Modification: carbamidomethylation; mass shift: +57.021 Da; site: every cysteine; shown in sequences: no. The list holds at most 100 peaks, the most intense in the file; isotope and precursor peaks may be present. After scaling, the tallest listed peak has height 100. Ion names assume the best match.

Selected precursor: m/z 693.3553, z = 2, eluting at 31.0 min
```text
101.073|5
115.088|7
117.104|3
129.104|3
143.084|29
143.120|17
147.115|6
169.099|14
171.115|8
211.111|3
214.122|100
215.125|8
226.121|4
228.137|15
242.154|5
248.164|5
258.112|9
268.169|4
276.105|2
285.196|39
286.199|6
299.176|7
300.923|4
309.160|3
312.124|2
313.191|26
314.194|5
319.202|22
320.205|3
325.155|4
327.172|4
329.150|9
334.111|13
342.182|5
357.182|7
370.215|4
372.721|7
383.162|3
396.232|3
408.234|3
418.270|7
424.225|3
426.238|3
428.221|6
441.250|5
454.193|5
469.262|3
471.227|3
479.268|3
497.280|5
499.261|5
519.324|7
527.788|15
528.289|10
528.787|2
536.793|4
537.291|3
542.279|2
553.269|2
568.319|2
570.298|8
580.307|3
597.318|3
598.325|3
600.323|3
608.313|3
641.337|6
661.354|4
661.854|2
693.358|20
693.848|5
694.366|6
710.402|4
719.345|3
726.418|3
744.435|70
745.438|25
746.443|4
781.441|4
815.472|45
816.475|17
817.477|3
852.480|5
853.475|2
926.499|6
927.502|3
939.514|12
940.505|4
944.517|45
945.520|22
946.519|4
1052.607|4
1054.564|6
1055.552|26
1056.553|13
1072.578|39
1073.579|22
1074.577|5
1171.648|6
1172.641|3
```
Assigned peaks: 147.12 y1, 469.26 y4, 597.32 y5, 710.40 y6, 781.44 y7, 852.48 y8, 939.51 y9, 1052.61 y10, 600.32 y11 2+, 334.11 b3, 129.10 y1-H2O, 568.32 y11-CH4SO 2+, 661.35 p-CH4SO 2+, 693.36 p 2+, 101.07 Q immonium, 661.85 p-CH4SO 2+ 13C
Putative peptide: GEM[+15.9949]ISAAIQHQGK
Confidence: 0.90
Close rivals: nothing close
PTMs: oxidation on M3; Backbone bonds with an ion: 9 of 12; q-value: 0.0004; From protein: Glycine--tRNA ligase beta subunit (glyS, A0AAW9K0B3); Position in protein: 504-516
Further peaks fit a co-eluting peptide: AAAVQEAPQTVATK, 2+, precursor 692.88. Ions: 143.08 b2, 214.12 b3, 248.16 y2, 313.19 b4, 319.20 y3, 418.27 y4, 441.25 b5, 519.32 y5, 570.30 b6, 641.34 b7, 744.44 y7, 815.47 y8, 944.52 y9, 1072.58 y10, 1171.65 y11

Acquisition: The digesting enzyme was trypsin. Instrument: Q Exactive HF-X, HCD.